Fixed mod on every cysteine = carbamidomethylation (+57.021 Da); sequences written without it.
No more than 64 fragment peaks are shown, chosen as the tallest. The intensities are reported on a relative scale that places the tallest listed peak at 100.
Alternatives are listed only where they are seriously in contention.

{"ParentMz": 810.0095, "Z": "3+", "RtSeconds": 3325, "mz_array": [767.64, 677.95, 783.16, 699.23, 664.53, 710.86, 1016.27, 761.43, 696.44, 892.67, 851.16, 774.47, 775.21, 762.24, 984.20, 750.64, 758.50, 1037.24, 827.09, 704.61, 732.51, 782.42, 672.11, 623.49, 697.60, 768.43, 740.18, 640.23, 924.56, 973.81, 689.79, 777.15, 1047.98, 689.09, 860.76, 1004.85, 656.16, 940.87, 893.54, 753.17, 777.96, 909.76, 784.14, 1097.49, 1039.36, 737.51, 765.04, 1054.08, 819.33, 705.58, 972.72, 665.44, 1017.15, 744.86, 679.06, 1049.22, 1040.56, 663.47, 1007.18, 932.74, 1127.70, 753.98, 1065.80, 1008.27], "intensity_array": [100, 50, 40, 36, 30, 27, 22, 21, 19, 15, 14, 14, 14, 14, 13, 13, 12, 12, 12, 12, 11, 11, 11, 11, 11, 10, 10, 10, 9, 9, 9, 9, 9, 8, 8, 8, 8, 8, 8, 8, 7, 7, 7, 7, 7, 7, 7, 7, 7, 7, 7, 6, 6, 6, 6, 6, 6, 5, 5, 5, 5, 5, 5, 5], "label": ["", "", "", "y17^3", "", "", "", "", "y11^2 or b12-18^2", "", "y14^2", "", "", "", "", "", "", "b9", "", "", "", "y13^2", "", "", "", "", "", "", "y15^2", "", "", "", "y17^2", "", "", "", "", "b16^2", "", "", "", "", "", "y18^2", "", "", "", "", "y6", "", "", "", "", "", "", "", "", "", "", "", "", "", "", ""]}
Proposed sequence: FSVSCM(+15.99)HGDM(+15.99)PQAERDEIMR
Conf.: 0.60
Next best: FSVSCM(+15.99)HGDMPQAERDEIM(+15.99)R [0.30]
Source protein: Probable eukaryotic initiation factor 4A (TCDM_08391, V5ASE8)

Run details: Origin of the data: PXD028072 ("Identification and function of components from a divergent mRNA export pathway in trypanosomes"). The sample analysed here came from Trypanosoma cruzi Dm28c. Sample details: strain: Dm28c; treatment: pull-down bait TceIF4AIII. The digest was prepared with trypsin. What were the spectra measured on? LTQ Orbitrap XL ETD. Fragment masses are of low resolution, good to about 0.5 m/z.